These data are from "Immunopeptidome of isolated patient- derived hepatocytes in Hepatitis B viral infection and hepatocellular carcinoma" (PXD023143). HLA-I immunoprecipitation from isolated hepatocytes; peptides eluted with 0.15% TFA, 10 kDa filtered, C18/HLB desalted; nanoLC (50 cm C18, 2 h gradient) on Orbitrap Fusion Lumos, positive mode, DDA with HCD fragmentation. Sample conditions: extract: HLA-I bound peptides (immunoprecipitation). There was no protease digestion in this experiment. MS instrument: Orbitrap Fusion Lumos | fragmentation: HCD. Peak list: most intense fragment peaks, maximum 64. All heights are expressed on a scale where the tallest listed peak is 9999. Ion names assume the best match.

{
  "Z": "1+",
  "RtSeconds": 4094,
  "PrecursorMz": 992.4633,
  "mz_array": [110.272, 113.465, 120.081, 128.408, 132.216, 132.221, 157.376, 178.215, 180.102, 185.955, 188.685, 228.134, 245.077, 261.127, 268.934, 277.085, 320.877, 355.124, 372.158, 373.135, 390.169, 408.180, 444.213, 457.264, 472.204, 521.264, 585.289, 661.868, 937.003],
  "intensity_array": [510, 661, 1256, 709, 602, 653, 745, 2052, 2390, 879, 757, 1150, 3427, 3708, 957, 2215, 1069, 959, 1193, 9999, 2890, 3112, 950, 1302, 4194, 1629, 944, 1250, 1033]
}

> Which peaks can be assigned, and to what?
408.180 is y3 +M[+15.9949]EL | 521.264 is y4 +L | 245.077 is b2 +DE | 373.135 is b3 +Q | 472.204 is b4 +V | 585.289 is b5 +L | 390.169 is y3-H2O | 457.264 is y4-CH4SO | 228.134 is QV internal | 261.127 is LM[+15.9949] internal | 277.085 is M[+15.9949]E internal

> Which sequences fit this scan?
{"DEQVLM[+15.9949]EL": "99%"}

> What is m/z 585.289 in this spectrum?
The ion at m/z 585.289 is b5, corresponding to the first 5 residues (DEQVL), charge 1+.